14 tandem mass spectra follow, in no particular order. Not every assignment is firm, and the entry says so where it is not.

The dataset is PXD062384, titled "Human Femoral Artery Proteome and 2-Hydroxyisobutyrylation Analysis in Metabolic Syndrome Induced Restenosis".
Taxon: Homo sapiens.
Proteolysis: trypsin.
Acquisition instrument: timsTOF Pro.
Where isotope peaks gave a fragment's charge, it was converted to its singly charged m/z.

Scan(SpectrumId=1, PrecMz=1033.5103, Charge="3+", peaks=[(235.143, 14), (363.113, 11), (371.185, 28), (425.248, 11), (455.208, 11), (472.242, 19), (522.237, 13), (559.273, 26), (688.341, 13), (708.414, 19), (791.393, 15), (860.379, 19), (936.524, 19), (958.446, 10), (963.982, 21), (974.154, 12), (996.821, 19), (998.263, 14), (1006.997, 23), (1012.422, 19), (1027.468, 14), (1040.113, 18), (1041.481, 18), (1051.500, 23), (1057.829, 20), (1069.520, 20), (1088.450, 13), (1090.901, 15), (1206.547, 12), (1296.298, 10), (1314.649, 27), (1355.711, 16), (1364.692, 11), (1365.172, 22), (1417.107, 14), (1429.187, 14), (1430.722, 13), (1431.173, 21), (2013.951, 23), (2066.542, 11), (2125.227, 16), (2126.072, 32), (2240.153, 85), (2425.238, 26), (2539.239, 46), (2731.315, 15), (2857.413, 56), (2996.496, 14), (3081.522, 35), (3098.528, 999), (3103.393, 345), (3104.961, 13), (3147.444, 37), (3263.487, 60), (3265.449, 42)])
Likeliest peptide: LQETSN(+0.98)WLLSQQQADGSFQDLSPVIHR, 0.90
Mods: deamidation on N6
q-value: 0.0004
Peaks accounted for: [(708.41, "y6"), (936.52, "y8 +DL"), (1355.71, "y12"), (1007.00, "y18²⁺"), (2126.07, "y19 +L"), (2425.24, "y21 +WL"), (1364.69, "y24²⁺ +TSN(+0.98)"), (2857.41, "y25 +E"), (1429.19, "y25²⁺"), (472.24, "b4"), (559.27, "b5 +S"), (860.38, "b7 +N(+0.98)W"), (455.21, "b4-NH3"), (1069.52, "b9-NH3"), (3098.53, "precursor")]

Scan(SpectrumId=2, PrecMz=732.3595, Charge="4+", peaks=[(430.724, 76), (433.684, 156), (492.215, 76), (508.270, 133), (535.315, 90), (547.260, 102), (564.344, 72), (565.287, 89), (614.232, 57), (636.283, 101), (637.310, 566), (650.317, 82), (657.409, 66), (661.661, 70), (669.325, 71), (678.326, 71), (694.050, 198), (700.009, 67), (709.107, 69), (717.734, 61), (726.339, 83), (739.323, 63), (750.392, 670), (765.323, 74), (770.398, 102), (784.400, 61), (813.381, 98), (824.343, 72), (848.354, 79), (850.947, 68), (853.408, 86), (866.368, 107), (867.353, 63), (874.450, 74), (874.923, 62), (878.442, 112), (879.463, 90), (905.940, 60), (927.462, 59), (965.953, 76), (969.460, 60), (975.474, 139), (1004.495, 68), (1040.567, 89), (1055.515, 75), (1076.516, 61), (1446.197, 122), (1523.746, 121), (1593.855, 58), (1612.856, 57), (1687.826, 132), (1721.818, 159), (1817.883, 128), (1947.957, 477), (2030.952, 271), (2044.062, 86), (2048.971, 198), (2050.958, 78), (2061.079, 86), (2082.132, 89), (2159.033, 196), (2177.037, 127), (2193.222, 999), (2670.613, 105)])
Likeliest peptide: HPN(+0.98)GTQETILLNHTFNETQIEWFR, 0.75 or HPNGTQ(+0.98)ETILLNHTFNETQIEWFR, 0.05
Peaks accounted for, taking the likeliest candidate: [(508.27, "y3 +WFR"), (637.31, "y4 +E"), (750.39, "y5 +I"), (878.44, "y6 +Q"), (1721.82, "y13"), (2061.08, "y16 +ILL"), (636.28, "b6"), (765.32, "b7 +E"), (866.37, "b8 +T"), (433.68, "b8²⁺"), (1947.96, "b17"), (2048.97, "b18 +T"), (2177.04, "b19 +Q"), (726.34, "b19³⁺"), (430.72, "y6-H2O²⁺"), (1817.88, "y14-NH3"), (2044.06, "y16-NH3"), (848.35, "b8-H2O"), (770.40, "b14-H2O²⁺"), (1687.83, "b15-NH3"), (965.95, "b17-NH3²⁺"), (2030.95, "b18-H2O"), (2159.03, "b19-H2O"), (492.22, "int. TFNE")]

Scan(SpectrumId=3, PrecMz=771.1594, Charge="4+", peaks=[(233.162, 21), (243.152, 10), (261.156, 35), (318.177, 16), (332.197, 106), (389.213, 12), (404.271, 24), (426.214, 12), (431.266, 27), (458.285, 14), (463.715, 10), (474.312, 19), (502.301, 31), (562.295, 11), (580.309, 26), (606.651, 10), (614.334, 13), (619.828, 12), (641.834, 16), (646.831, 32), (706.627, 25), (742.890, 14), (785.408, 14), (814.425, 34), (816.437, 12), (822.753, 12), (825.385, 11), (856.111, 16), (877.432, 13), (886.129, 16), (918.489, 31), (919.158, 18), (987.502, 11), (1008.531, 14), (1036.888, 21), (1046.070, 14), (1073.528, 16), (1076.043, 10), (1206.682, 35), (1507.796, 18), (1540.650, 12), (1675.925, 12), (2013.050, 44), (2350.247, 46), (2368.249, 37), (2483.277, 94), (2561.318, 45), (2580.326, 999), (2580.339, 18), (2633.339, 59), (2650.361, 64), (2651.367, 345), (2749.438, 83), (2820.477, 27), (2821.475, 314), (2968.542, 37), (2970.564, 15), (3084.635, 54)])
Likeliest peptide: LFAVAPN(+0.98)QNLKEQGLRDIASTPHELYR, 0.75 or LFAVAPNQN(+0.98)LKEQGLRDIASTPHELYR, 0.10
Peaks accounted for, taking the likeliest candidate: [(580.31, "y4"), (814.43, "y6 +PH"), (1073.53, "y9 +AST"), (2013.05, "y17"), (2368.25, "y20 +QNL"), (2483.28, "y21 +N(+0.98)"), (2580.33, "y22 +P"), (2651.37, "y23 +A"), (2821.48, "y25 +AV"), (2968.54, "y26 +F"), (742.89, "y26⁴⁺"), (261.16, "b2 +LF"), (332.20, "b3 +A"), (431.27, "b4 +V"), (502.30, "b5 +A"), (562.30, "y4-H2O"), (2350.25, "y20-H2O"), (2633.34, "y23-H2O"), (243.15, "b2-H2O"), (233.16, "a2"), (474.31, "a5")]

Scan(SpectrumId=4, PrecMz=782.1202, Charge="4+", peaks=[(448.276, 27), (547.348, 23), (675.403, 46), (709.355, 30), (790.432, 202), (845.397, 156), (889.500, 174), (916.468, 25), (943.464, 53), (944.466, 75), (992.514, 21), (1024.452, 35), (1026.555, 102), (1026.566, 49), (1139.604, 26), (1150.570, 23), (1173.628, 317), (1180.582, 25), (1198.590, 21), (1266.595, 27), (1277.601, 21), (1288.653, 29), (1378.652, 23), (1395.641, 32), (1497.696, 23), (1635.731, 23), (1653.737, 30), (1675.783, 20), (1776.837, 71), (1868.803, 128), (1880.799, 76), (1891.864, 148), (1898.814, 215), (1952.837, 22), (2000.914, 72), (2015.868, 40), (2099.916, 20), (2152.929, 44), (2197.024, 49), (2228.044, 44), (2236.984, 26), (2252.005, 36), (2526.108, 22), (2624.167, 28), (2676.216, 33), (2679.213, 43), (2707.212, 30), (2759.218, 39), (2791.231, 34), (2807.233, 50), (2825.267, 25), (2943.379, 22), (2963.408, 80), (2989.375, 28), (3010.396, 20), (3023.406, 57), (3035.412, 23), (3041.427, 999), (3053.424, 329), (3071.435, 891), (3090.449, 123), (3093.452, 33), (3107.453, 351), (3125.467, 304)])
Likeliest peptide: WERPFEVK(+162.05)DTEEEDFHVDQVTTVK, 0.90
Mods: a hexose on K8
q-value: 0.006
Peaks accounted for: [(448.28, "y4"), (547.35, "y5 +V"), (675.40, "y6 +Q"), (790.43, "y7 +D"), (889.50, "y8 +V"), (1026.56, "y9 +H"), (1173.63, "y10 +F"), (1288.65, "y11 +D"), (709.36, "y12²⁺ +E"), (1675.78, "y14 +EE"), (1776.84, "y15 +T"), (1891.86, "y16 +D"), (845.40, "b6"), (944.47, "b7 +V"), (1952.84, "b14"), (2099.92, "b15 +F"), (2236.98, "b16 +H"), (916.47, "a7"), (3125.47, "precursor")]

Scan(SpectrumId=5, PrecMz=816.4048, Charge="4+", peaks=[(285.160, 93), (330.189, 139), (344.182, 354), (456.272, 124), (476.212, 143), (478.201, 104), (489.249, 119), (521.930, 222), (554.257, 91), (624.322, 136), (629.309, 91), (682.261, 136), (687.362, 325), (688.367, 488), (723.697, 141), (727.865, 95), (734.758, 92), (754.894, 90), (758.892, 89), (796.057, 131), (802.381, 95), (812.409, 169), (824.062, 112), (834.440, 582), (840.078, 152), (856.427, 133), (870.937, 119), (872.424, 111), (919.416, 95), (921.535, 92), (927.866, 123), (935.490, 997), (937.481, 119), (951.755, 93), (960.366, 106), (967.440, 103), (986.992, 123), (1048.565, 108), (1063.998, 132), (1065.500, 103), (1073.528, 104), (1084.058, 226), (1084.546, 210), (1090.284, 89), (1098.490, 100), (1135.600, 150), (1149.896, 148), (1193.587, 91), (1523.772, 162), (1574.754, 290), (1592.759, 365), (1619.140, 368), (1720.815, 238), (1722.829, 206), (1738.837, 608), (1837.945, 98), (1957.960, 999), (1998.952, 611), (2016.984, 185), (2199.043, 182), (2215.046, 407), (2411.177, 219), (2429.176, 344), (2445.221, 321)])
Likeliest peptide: FNVLHWHIVDDQSFPYQSITFPELSNK picked at isotope +1, 0.85
Mods: none
Peaks accounted for: [(687.36, "y6"), (344.18, "y6²⁺"), (834.44, "y7 +F"), (935.49, "y8 +T"), (1048.57, "y9 +I"), (1135.60, "y10 +S"), (1523.77, "y13 +PYQ"), (2215.05, "y19"), (1738.84, "b14"), (1998.95, "b16 +PY"), (1064.00, "b17²⁺ +Q"), (870.94, "y15-NH3²⁺"), (1574.75, "b13-NH3"), (1720.82, "b14-H2O"), (2411.18, "b20-NH3"), (476.21, "int. PYQS"), (688.37, "y6 M+1")]

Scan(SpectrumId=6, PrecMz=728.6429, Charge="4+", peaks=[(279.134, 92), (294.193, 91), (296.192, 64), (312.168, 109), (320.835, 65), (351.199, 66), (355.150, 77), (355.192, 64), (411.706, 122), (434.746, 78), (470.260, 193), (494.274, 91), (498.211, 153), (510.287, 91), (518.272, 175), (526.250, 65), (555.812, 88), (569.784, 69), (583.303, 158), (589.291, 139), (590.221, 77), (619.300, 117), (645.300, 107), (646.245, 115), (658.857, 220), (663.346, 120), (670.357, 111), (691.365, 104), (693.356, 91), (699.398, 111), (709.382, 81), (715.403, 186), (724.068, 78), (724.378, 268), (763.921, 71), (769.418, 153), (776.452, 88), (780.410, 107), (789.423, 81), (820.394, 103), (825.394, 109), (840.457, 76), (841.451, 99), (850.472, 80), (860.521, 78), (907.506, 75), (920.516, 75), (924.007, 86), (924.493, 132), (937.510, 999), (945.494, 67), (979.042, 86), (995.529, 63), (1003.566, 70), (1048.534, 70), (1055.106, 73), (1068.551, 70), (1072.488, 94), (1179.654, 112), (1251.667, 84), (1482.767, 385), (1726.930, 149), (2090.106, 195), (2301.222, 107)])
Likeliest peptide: LSHC(+57.02)LLVTLAAHLPAEFTPAVHASLDK, 0.99
Mods: carbamidomethylation on C4
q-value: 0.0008
Peaks accounted for: [(670.36, "y6"), (769.42, "y7 +V"), (840.46, "y8 +A"), (937.51, "y9 +P"), (693.36, "y13²⁺"), (1482.77, "y14 +P"), (498.21, "b4"), (724.38, "b6 +LL"), (924.49, "b8 +VT"), (1179.65, "b11 +LAA"), (658.86, "b12²⁺ +H"), (715.40, "b13²⁺ +L"), (763.92, "b14²⁺ +P"), (1726.93, "b16 +AE"), (691.37, "b19³⁺ +FTP"), (789.42, "y15-H2O²⁺"), (510.29, "b9-H2O²⁺")]

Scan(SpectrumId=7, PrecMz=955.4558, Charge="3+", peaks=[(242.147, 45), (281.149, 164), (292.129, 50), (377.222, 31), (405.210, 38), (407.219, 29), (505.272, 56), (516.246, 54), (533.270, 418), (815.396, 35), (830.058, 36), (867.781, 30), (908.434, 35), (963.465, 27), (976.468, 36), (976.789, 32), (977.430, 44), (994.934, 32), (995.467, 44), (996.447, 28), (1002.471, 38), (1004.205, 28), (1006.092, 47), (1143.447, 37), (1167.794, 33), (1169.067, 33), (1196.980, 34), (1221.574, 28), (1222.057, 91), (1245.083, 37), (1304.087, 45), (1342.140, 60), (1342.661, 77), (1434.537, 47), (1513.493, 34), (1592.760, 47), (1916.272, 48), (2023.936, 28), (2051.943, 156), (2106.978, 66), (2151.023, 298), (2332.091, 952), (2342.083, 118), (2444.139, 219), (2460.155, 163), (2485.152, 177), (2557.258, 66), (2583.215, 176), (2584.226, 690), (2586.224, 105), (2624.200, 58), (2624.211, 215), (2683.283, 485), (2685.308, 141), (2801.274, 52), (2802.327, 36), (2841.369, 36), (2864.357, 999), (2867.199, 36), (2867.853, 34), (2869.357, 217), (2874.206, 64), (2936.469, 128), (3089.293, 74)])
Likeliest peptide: AAVYQPQPHPQPPPYGHC(+57.02)VTDSGVVY, 0.70
Peaks accounted for: [(281.15, "y2 +VY"), (2106.98, "y19"), (2332.09, "y21 +PQ"), (2460.16, "y22 +Q"), (242.15, "b3 +AAV"), (405.21, "b4 +Y"), (533.27, "b5 +Q"), (2485.15, "b23"), (2584.23, "b24 +V"), (2683.28, "b25 +V"), (1342.14, "b25²⁺"), (996.45, "y18-H2O²⁺"), (1221.57, "y22-H2O²⁺"), (1222.06, "y22-NH3²⁺"), (516.25, "b5-NH3"), (377.22, "a4"), (2864.36, "precursor"), (292.13, "int. YQ")]

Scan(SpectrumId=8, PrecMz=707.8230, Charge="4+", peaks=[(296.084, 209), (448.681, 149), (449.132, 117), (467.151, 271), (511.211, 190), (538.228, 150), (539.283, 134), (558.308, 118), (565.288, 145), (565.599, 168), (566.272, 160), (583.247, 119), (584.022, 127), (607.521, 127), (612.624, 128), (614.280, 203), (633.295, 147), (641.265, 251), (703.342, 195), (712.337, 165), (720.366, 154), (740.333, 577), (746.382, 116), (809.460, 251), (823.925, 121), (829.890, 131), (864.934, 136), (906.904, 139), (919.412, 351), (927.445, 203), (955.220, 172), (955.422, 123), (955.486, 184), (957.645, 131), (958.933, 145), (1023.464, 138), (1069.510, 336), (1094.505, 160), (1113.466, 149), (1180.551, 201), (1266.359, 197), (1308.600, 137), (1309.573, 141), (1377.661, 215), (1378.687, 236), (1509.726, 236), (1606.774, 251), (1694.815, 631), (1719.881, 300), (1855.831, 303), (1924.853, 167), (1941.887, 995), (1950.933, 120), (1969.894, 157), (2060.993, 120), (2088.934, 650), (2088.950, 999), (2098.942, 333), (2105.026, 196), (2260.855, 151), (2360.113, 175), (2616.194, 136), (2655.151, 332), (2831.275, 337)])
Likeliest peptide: (+26.02)-WQEGNVFSC(+57.02)SVMHEALHNHYTQK, 0.40
Peaks accounted for: [(539.28, "y4"), (927.45, "y7 +HNH"), (1377.66, "y11"), (1694.82, "y14 +SVM"), (565.60, "y14³⁺"), (1941.89, "y16 +SC(+57.02)"), (2088.93, "y17 +F"), (1094.51, "y18²⁺ +V"), (2616.19, "y22"), (1308.60, "y22²⁺"), (641.27, "b5"), (740.33, "b6 +V"), (919.41, "y15-NH3²⁺"), (1924.85, "y16-NH3"), (712.34, "a6")]

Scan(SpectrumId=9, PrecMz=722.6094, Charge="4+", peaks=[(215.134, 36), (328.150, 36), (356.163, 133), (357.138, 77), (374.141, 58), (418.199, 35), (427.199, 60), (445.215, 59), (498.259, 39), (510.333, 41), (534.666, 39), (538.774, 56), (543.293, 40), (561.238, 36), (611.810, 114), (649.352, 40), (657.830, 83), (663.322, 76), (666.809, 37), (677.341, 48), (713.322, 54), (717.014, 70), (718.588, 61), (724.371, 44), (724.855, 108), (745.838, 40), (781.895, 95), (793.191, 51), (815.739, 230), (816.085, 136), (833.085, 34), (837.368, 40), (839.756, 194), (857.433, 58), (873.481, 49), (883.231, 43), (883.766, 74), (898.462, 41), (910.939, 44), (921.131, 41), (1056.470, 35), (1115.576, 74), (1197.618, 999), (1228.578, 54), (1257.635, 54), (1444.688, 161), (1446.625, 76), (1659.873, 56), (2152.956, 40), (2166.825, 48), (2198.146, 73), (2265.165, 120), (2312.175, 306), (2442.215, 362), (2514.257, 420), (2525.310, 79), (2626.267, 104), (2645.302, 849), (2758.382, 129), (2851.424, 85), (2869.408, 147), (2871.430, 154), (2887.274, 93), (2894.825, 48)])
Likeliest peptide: EIMAMN(+0.98)GNRPIPHIDPSRPMTPQQR, 0.70 or EIMAMNGN(+0.98)RPIPHIDPSRPMTPQQR, 0.15
Peaks accounted for, taking the likeliest candidate: [(857.43, "y7"), (1197.62, "y10 +PSR"), (781.90, "y13²⁺ +HID"), (2312.18, "y20"), (2514.26, "y22 +AM"), (1257.64, "y22²⁺"), (2645.30, "y23 +M"), (2758.38, "y24 +I"), (445.22, "b4"), (1228.58, "b11"), (663.32, "b12²⁺ +P"), (498.26, "y8-H2O²⁺"), (356.16, "b3-H2O"), (427.20, "b4-H2O"), (1444.69, "b13-H2O")]

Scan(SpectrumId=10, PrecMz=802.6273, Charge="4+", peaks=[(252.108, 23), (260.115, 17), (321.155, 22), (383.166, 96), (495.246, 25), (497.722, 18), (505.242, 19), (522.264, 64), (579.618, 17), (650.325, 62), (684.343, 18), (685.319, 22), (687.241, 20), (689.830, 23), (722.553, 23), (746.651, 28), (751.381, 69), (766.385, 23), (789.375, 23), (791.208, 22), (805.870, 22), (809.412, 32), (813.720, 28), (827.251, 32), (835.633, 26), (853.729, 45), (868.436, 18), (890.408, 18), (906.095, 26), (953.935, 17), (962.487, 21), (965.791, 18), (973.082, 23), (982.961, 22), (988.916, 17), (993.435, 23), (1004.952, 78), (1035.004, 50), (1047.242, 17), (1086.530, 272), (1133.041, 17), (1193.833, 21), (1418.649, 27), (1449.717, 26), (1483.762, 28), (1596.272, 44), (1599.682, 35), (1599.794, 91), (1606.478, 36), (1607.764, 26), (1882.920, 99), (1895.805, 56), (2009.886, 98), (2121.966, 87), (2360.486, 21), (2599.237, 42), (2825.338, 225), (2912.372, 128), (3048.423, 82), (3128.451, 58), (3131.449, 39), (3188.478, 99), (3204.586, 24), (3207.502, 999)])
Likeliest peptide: GTHSPESDSIQWFHN(+0.98)GNLIPTHTQPSYR, 0.95
Mods: deamidation on N15
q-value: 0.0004
Peaks accounted for: [(522.26, "y4"), (650.33, "y5 +Q"), (751.38, "y6 +T"), (495.25, "y8²⁺ +TH"), (1086.53, "y9 +P"), (1483.76, "y13"), (868.44, "y15²⁺ +HN(+0.98)"), (1882.92, "y16 +F"), (1035.00, "y17²⁺ +W"), (2599.24, "y22"), (2825.34, "y24 +PE"), (2912.37, "y25 +S"), (383.17, "b4"), (1895.81, "b17"), (1004.95, "b18²⁺ +L"), (2121.97, "b19 +I"), (321.16, "y2-NH3"), (505.24, "y4-NH3"), (993.44, "b10-H2O"), (3207.50, "precursor")]

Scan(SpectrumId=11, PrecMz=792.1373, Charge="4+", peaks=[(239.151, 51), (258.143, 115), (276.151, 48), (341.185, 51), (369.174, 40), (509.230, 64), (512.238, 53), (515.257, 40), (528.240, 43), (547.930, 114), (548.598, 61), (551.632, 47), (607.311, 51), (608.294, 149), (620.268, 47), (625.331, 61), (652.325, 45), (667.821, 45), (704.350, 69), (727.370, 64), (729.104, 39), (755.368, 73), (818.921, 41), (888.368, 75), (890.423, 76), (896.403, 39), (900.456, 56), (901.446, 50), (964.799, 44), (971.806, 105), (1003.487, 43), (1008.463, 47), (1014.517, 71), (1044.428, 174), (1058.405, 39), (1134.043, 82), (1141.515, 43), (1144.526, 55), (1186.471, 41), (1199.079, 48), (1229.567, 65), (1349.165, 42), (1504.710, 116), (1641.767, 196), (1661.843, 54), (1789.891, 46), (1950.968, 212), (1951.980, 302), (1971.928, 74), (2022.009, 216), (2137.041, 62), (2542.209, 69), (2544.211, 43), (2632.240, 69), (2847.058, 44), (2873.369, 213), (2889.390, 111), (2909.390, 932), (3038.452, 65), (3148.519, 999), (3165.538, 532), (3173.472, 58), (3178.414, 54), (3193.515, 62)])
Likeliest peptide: QKPDGVFQEDAPVIHQEMIGGLRN(+0.98)NN(+0.98)EK, 0.35 or QKPDGVFQEDAPVIHQEMIGGLRNN(+0.98)N(+0.98)EK, 0.35 or QKPDGVFQEDAPVIHQEMIGGLRN(+0.98)N(+0.98)NEK, 0.15
Peaks accounted for, taking the likeliest candidate: [(276.15, "y2 +EK"), (1003.49, "y9"), (1504.71, "y13"), (1641.77, "y14 +H"), (547.93, "y14³⁺"), (1950.97, "y17 +PVI"), (2022.01, "y18 +A"), (2137.04, "y19 +D"), (1349.17, "y24²⁺"), (2909.39, "y26 +PD"), (625.33, "b6"), (900.46, "b8 +FQ"), (515.26, "b9²⁺ +E"), (1144.53, "b10 +D"), (608.29, "b11²⁺ +A"), (1661.84, "b15"), (1789.89, "b16 +Q"), (258.14, "y2-H2O"), (239.15, "b2-H2O"), (509.23, "b5-NH3"), (607.31, "b6-H2O"), (755.37, "b7-NH3"), (2873.37, "b26-NH3"), (3165.54, "precursor"), (341.19, "int. KPD"), (1951.98, "y17 M+1")]

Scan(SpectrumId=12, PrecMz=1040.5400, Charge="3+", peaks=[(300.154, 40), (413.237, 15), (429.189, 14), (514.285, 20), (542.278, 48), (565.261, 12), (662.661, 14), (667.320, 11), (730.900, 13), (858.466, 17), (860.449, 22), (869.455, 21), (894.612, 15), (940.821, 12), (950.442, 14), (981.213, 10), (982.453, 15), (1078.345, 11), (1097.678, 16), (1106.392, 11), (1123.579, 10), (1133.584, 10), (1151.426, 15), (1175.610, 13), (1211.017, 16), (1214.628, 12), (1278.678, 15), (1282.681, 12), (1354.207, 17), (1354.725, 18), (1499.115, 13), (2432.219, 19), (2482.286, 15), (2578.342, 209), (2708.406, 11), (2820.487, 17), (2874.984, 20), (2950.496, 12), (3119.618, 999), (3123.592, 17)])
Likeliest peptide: GLELEPGAGLFVAQAGGADPDKFQGVIAELK + a sodium ion in place of a proton (+21.982 Da) (site open), 0.40
Peaks accounted for: [(858.47, "y17²⁺"), (1278.68, "y26²⁺"), (1354.21, "y27²⁺ +E(+21.98)"), (2820.49, "y28 +L"), (300.15, "b3 +GLE"), (413.24, "b4 +L"), (3119.62, "precursor")]

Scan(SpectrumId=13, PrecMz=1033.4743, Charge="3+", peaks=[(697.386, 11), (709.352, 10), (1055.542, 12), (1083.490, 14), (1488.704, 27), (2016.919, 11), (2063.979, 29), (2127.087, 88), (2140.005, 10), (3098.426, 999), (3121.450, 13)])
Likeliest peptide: (+26.02)-KLYDYC(+57.02)DVPQC(+57.02)AAPSFDC(+57.02)GKPQVEPK, 0.30
Peaks accounted for: [(697.39, "y6"), (1488.70, "y13"), (709.35, "b5"), (1083.49, "b8 +C(+57.02)DV")]

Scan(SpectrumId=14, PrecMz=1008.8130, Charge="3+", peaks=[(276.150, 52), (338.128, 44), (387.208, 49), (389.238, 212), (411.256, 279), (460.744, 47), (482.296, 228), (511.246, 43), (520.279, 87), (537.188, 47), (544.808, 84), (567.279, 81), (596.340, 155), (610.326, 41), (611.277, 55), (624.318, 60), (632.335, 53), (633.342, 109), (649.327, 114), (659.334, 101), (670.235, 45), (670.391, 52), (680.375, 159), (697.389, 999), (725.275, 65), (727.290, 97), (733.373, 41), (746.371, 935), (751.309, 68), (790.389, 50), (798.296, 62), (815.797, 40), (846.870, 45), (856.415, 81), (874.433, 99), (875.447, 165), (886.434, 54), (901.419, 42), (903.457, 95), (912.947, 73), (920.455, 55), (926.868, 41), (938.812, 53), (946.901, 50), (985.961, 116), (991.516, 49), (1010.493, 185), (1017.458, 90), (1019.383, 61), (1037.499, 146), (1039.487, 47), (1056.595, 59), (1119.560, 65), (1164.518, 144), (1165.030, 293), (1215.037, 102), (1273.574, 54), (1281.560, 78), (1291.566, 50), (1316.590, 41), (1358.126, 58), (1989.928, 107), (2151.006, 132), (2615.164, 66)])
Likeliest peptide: (+26.02)-VSVVANTPSGPVEAFDFDEYQPEMLEK, 0.40
Peaks accounted for: [(276.15, "y2 +EK"), (389.24, "y3 +L"), (520.28, "y4 +M"), (649.33, "y5 +E"), (746.37, "y6 +P"), (874.43, "y7 +Q"), (1037.50, "y8 +Y"), (1281.56, "y10 +DE"), (1164.52, "y20²⁺"), (1215.04, "y21²⁺ +T"), (411.26, "b4"), (482.30, "b5 +A"), (596.34, "b6 +N"), (697.39, "b7 +T"), (2151.01, "b20"), (856.42, "y7-H2O"), (680.38, "b7-NH3"), (567.28, "int. PSGPVE")]